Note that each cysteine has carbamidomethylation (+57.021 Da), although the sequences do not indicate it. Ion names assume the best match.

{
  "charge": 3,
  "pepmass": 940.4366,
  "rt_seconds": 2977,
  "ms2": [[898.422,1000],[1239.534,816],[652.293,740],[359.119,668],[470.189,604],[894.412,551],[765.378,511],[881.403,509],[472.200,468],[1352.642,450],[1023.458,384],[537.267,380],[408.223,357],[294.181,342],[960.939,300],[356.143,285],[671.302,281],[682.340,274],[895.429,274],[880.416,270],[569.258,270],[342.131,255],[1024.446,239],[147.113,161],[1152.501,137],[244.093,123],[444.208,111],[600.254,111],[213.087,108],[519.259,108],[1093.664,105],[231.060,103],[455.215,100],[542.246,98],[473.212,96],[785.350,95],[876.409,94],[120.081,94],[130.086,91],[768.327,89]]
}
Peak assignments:
m/z 147.113: y1 +K
m/z 294.181: y2 +F
m/z 408.223: y3 +N
m/z 537.267: y4 +E
m/z 652.293: y5 +D
m/z 765.378: y6 +I
m/z 894.412: y7 +E
m/z 1023.458: y8 +E
m/z 1152.501: y9 +E
m/z 1352.642: y11 +LS
m/z 960.939: y16^2
m/z 231.060: b2 +DD
m/z 359.119: b3 +Q
m/z 472.200: b4 +I
m/z 600.254: b5 +Q
m/z 671.302: b6 +A
m/z 785.350: b7 +N
m/z 898.422: b8 +L
m/z 1239.534: b11 +PDE
m/z 130.086: y1-17
m/z 519.259: y4-18
m/z 876.409: y7-18
m/z 768.327: b7-17
m/z 880.416: b8-18
m/z 881.403: b8-17
m/z 444.208: a4
m/z 213.087: internal PD
m/z 244.093: internal DQ
m/z 342.131: internal PDE
m/z 455.215: internal LPDE
m/z 470.189: internal PDEQ
m/z 569.258: internal PDEQV
m/z 682.340: internal PDEQVL
m/z 120.081: F immonium
Proposed peptide: DDQIQANLPDEQVLSEEEIDENFK as its M+1 isotope, 90%
Modifications: none | Elemental formula: C119H184N30O49 | Calculated mass: 2817.2828 Da | Matched intensity: 91% | Bond coverage: 18 of 23 | Source protein: Calpain-1 catalytic subunit (CAPN1, P07384) | Species: Homo sapiens | Neutral mass: 2818.288 Da (M+1 peak)

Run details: The sample under study is from Homo sapiens. Ions fragmented via HCD.